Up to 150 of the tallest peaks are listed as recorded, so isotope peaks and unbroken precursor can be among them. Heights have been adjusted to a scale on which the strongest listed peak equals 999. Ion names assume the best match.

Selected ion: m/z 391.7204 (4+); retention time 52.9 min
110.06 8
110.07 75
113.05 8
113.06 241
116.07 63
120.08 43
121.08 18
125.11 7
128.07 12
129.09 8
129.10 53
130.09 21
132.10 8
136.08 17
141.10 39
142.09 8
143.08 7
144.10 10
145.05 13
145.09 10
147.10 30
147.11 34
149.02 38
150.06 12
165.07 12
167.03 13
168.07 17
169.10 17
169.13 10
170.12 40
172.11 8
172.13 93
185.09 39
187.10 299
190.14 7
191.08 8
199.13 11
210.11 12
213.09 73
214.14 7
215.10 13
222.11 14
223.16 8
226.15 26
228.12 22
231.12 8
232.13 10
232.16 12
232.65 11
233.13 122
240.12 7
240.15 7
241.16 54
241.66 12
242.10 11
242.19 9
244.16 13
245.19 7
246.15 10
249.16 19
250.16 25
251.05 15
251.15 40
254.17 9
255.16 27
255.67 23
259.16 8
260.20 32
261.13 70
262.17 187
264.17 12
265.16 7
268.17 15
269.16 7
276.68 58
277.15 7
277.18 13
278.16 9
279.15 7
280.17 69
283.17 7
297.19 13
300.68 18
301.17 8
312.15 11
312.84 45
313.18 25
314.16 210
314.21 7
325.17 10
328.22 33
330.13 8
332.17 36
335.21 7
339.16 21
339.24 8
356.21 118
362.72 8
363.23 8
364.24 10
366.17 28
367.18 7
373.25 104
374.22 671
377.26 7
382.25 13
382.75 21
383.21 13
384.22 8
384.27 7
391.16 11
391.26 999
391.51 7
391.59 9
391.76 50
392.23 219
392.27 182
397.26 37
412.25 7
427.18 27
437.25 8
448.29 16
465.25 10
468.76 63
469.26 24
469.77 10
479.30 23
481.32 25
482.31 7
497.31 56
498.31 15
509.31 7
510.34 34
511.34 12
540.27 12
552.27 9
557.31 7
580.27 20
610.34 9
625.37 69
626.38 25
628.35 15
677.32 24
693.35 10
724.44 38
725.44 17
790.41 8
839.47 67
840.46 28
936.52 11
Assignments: 147.11 y1, 260.20 y2, 397.26 y3, 199.13 y3^2+, 510.34 y4, 255.67 y4^2+, 625.37 y5, 724.44 y6, 362.72 y6^2+, 839.47 y7, 936.52 y8, 468.76 y8^2+, 312.84 y8^3+, 169.10 b2, 297.19 b3, 497.31 b5, 249.16 b5^2+, 628.35 b6, 129.10 y1-H2O, 130.09 y1-NH3, 242.19 y2-H2O, 479.30 b5-H2O, 240.15 b5-H2O^2+, 610.34 b6-H2O, 141.10 a2, 110.07 H immonium, 313.18 y8^3+ isotope, 363.23 y6^2+ isotope, 498.31 b5 isotope, 511.34 y4 isotope, 626.38 y5 isotope, 725.44 y6 isotope, 840.46 y7 isotope
Proposed sequence: APKISMPDVDLHLK [99%]
Modified residues: none
Calculated monoisotopic mass: 1562.8490 Da
Precursor mass error: +2.2 ppm
Cleavages seen: 11 of 13
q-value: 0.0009
Source protein: Neuroblast differentiation-associated protein AHNAK (AHNAK, Q09666)
Taxon: Homo sapiens

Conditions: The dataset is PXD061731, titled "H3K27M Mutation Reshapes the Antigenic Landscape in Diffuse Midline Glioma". Species of origin: Homo sapiens. Recorded for this sample: strain: BT245; material: cells; genotype: H3K27M knockout (mutant H3F3A allele disrupted); health: diffuse midline glioma, H3K27-altered; treatment: untreated; medium: tumour stem medium; extract: HLA class I immunoprecipitation (W6/32). Peptides analyzed as is, no protease digest. How were the spectra acquired? On Orbitrap Exploris 480, using HCD.